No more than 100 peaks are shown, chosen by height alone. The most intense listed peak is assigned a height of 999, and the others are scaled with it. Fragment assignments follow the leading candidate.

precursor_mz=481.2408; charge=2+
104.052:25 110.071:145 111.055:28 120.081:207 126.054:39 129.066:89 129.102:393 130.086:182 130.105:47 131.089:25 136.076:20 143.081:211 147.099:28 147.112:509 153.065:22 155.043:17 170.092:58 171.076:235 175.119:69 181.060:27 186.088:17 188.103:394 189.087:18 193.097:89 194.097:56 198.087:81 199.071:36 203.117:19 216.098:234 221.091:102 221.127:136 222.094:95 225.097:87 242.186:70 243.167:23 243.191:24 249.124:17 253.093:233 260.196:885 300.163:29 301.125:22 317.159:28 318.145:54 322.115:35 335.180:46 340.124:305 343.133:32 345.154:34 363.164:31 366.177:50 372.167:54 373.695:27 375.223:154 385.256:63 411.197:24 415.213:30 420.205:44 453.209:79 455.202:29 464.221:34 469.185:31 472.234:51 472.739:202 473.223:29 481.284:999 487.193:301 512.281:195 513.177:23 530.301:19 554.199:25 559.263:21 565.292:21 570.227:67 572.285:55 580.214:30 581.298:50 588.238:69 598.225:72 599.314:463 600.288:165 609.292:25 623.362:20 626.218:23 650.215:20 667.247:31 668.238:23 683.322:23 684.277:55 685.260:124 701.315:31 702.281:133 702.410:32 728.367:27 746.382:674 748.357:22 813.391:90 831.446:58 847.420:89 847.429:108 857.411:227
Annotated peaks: 147.112 is y1 +K | 260.196 is y2 +L | 375.223 is y3 +D | 512.281 is y4 +H | 599.314 is y5 +S | 300.163 is y5++ | 746.382 is y6 +F | 373.695 is y6++ | 847.429 is y7 +T | 216.098 is b2 +NT | 363.164 is b3 +F | 702.281 is b6 +SHD | 129.102 is y1-H2O | 130.086 is y1-NH3 | 242.186 is y2-H2O | 243.167 is y2-NH3 | 581.298 is y5-H2O | 728.367 is y6-H2O | 415.213 is y7-H2O++ | 198.087 is b2-H2O | 199.071 is b2-NH3 | 345.154 is b3-H2O | 570.227 is b5-NH3 | 684.277 is b6-H2O | 685.260 is b6-NH3 | 343.133 is b6-NH3++ | 188.103 is a2 | 472.234 is p-H2O++ | 221.127 is internal TF-CO | 225.097 is internal SH | 249.124 is internal TF | 253.093 is internal HD | 322.115 is internal SHD-H2O | 340.124 is internal SHD | 366.177 is internal HDL | 372.167 is internal FSH | 453.209 is internal SHDL | 487.193 is internal FSHD | 110.071 is Imm-H | 120.081 is Imm-F | 130.105 is y1-H2O isotope | 131.089 is y1-NH3 isotope | 243.191 is y2-H2O isotope
Plausible peptides:
* NTFSHDLK (prob. 99%)
Mods: none
Chemical formula: C42H64N12O14
Precursor mass error: +0.6 ppm
Intensity explained: 63%
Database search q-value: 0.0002
Neutral mass: 960.467 Da

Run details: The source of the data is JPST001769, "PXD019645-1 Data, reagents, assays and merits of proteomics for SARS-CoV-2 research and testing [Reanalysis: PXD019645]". The digestion used trypsin. Run on Orbitrap Fusion Lumos.